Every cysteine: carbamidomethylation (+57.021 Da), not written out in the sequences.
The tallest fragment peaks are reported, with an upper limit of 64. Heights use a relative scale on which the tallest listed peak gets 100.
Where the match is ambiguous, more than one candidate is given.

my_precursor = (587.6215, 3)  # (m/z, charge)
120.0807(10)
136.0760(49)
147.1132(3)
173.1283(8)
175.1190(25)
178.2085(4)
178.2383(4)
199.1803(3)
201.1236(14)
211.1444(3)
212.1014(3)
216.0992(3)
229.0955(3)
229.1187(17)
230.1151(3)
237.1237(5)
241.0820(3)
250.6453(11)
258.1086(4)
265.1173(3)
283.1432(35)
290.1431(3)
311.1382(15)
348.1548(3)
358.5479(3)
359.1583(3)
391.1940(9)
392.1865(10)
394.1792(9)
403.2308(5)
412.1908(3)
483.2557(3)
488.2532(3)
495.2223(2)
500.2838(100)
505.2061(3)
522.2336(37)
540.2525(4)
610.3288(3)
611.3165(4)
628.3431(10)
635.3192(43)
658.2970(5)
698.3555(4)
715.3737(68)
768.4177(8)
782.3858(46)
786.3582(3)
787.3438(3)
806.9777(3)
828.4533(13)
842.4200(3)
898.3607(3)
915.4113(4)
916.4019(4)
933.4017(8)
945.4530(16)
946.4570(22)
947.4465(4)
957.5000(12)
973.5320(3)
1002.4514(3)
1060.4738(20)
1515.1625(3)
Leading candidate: YFTYTQELSQPLDR
Probability: 99%
Mods: none | Calculated mass: 1759.8417 Da | Error: +0.5 ppm | Explained intensity: 61% | Precursor neutral mass: 1759.843 Da | Cleavage: one end was not made by the enzyme
Interpreted peaks:
120.0807(10) "imm F"
136.0760(49) "imm Y"
147.1132(3) "?"
173.1283(8) "internal LS-CO"
175.1190(25) "y1"
178.2085(4) "?"
178.2383(4) "?"
199.1803(3) "?"
201.1236(14) "internal LS"
211.1444(3) "internal PL"
212.1014(3) "internal TQ-H2O"
216.0992(3) "internal SQ"
229.0955(3) "?"
229.1187(17) "internal LD"
230.1151(3) "internal TQ"
237.1237(5) "internal TY-CO"
241.0820(3) "?"
250.6453(11) "y4++"
258.1086(4) "internal QE"
265.1173(3) "internal TY"
283.1432(35) "a2"
290.1431(3) "y2"
311.1382(15) "b2"
348.1548(3) "?"
358.5479(3) "?"
359.1583(3) "internal TQE"
391.1940(9) "?"
392.1865(10) "?"
394.1792(9) "b3-H2O"
403.2308(5) "y3"
412.1908(3) "b3"
483.2557(3) "y4-NH3"
488.2532(3) "?"
495.2223(2) "?"
500.2838(100) "y4"
505.2061(3) "?"
522.2336(37) "?"
540.2525(4) "?"
610.3288(3) "y5-H2O"
611.3165(4) "y5-NH3"
628.3431(10) "y5"
635.3192(43) "?"
658.2970(5) "?"
698.3555(4) "y6-NH3"
715.3737(68) "y6"
768.4177(8) "?"
782.3858(46) "?"
786.3582(3) "?"
787.3438(3) "?"
806.9777(3) "?"
828.4533(13) "y7"
842.4200(3) "?"
898.3607(3) "?"
915.4113(4) "?"
916.4019(4) "?"
933.4017(8) "b7"
945.4530(16) "?"
946.4570(22) "?"
947.4465(4) "?"
957.5000(12) "y8"
973.5320(3) "?"
1002.4514(3) "?"
1060.4738(20) "?"
1515.1625(3) "?"

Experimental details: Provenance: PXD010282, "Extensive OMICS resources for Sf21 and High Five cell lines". The study's record names Spodoptera frugiperda and Trichoplusia ni. Sample details: strain: High Five; material: cells; extract: tryptic peptides, high pH reversed-phase prefractionated; method: MaxQuant Andromeda peak list, HCD FTMS. enzyme=trypsin. Where isotope peaks gave a fragment's charge, it was converted to its singly charged m/z.